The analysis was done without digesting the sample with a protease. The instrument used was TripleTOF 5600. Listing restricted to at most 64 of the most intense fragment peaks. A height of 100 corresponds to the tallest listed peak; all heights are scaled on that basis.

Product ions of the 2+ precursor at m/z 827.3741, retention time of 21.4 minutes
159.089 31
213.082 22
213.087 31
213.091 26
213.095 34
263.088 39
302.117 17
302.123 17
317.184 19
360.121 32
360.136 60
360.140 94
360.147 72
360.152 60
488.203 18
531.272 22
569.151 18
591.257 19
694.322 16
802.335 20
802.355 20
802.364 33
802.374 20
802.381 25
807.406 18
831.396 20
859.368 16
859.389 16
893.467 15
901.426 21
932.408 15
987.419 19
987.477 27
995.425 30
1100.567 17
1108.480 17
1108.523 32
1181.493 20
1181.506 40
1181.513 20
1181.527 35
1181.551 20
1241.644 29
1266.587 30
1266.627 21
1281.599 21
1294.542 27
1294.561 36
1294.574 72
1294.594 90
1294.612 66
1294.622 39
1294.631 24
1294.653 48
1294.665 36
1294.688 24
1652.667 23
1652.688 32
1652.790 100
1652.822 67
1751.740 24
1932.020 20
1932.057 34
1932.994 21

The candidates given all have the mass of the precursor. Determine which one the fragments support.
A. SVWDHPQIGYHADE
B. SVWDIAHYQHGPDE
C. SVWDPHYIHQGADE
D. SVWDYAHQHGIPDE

Choose D, SVWDYAHQHGIPDE. Ion matches (b and y): 4 for A, 5 for B, 4 for C and 9 for D.

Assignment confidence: confident
Annotation:
360.140: y3
1294.594: b11
263.088: y2
159.089: immonium W
1266.587: a11
1181.513: b10
987.419: b8
591.257: b10++
488.203: b4
859.368: b7
932.408: y8